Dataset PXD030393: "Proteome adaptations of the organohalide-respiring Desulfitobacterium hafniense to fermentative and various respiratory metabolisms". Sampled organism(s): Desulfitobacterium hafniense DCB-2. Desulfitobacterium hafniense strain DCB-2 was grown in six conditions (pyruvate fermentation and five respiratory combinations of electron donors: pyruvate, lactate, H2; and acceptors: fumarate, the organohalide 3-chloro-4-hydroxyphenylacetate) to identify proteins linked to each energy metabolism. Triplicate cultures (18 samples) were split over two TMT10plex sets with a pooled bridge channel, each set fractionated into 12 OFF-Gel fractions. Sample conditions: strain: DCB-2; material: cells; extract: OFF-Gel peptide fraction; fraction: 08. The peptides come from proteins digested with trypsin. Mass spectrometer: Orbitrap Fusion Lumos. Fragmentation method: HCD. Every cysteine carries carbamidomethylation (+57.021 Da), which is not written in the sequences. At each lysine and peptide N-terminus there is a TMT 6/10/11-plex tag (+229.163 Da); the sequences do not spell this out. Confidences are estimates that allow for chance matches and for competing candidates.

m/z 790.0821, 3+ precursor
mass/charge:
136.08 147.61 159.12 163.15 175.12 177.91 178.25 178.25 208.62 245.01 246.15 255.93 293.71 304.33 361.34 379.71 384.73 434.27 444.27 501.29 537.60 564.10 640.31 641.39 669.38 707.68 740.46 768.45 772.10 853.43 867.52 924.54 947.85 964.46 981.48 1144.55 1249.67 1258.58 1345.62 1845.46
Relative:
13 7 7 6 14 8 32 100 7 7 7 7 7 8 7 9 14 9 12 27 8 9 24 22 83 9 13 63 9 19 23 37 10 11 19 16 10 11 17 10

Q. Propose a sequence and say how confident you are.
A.
  DVGPAVVGVSNYQNVSNTYR 99%

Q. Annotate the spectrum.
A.
| m/z | ion |
|---|---|
| 136.08 | Y immonium |
| 175.12 | y1+ |
| 444.27 | b2+ |
| 501.29 | b3+ |
| 640.31 | y5+ |
| 641.39 | a5+ |
| 669.38 | b5+ |
| 740.46 | a6+ |
| 768.45 | b6+ |
| 853.43 | y7+ |
| 867.52 | b7+ |
| 924.54 | b8+ |
| 964.46 | y8-NH3+ |
| 981.48 | y8+ |
| 1144.55 | y9+ |
| 1258.58 | y10+ |
| 1345.62 | y11+ |